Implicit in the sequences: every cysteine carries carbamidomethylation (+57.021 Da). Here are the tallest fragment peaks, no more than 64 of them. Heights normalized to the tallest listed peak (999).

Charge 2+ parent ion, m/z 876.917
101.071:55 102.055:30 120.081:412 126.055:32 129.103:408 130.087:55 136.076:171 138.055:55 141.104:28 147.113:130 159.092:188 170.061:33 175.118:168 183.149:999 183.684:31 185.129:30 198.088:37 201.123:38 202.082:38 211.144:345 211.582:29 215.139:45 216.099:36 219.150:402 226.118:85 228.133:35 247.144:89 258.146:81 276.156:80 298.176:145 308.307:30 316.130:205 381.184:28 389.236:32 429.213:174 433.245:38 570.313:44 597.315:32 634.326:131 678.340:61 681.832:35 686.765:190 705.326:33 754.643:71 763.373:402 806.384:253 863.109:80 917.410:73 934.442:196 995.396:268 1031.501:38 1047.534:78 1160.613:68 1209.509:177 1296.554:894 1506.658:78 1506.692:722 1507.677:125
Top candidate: FVPISGW[Dioxidation]QGDNMIEK, very likely
Formula: C78H117N19O25S
Backbone bonds with an ion: 10 of 14
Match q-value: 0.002
Precursor neutral mass: 1751.819 Da
Fragment matches:
101.071: Imm-Q
102.055: Imm-E
120.081: Imm-F
129.103: y1-H2O
130.087: y1-NH3
147.113: y1
159.092: Imm-W
183.149: int. PI-CO
201.123: int. IS
211.144: int. PI
219.150: a2
247.144: b2
258.146: y2-H2O
276.156: y2
298.176: int. PIS
389.236: y3
634.326: y5
705.326: y12^2
806.384: y7
917.410: y8-NH3
934.442: y8
1209.509: y10
1296.554: y11
1506.692: y13

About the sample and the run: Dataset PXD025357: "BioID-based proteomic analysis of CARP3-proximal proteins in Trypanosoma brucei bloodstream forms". Sample species: Trypanosoma brucei. Sample conditions: material: cells; time: bloodstream form. The enzyme used for digestion was trypsin. Spectra from Q Exactive. These are deconvoluted peaks, so an ion of higher charge, the precursor included, can appear at its 1+ m/z.